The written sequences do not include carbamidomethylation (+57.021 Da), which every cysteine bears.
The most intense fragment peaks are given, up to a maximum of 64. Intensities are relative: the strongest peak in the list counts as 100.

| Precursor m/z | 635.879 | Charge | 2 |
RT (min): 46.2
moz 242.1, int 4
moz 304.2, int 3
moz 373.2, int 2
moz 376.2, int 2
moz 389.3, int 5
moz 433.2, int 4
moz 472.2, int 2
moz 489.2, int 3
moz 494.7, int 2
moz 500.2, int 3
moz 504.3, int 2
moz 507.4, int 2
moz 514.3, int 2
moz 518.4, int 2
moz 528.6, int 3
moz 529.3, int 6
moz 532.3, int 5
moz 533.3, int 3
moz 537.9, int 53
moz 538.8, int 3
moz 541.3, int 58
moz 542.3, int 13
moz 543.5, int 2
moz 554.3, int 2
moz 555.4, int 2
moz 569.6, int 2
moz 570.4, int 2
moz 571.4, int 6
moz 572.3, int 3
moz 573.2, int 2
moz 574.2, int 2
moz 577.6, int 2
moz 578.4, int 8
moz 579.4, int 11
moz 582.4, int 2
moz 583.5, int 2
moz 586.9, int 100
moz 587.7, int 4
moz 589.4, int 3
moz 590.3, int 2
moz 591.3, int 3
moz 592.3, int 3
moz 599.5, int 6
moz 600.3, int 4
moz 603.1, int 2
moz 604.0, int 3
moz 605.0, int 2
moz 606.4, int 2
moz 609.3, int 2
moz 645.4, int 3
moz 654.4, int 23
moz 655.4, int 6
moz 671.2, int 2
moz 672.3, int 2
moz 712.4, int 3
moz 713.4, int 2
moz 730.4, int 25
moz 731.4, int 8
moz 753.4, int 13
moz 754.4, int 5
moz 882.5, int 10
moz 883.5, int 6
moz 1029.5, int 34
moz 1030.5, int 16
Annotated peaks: y3 +PTR 373.2, y5 +PA 541.3, y6 +L 654.4, y7 +V 753.4, y8 +E 882.5, y9 +F 1029.5, y10^2+ +K 579.4, b2 +IK 242.1, b3 +F 389.3, b4 +E 518.4, b6 +VL 730.4, b4-H2O 500.2, b6-H2O 712.4, a5 589.4, y5 13C 542.3, y6 13C 655.4, b6 13C 731.4, y7 13C 754.4, y8 13C 883.5, y9 13C 1030.5
First choice: IKFEVLPAPTR, high
Chemical formula: C60H99N15O15; Calculated monoisotopic mass: 1269.7445 Da; Explained intensity: 48%; Backbone bonds with an ion: 7 of 10; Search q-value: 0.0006; Protein match: RNA helicase (TCDM_07268, V5BEY7); Position in protein: 426-436; Organism: Trypanosoma cruzi; Order taken from the database: P7-A8, P9-R11

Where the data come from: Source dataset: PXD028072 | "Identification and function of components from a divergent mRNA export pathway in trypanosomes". Organism(s): Trypanosoma cruzi Dm28c. The study looks for protein interactors of the mRNA export factors TcSub2 and TceIF4AIII in Trypanosoma cruzi, to find new parts of the trypanosome mRNA maturation and export machinery. Each bait purification is paired with a wild-type control purification. Conditions of this sample: strain: Dm28c; treatment: pull-down bait TcSub2. Enzyme: trypsin. The instrument used was LTQ Orbitrap XL ETD. MS2 resolution: low (0.5 m/z tolerance).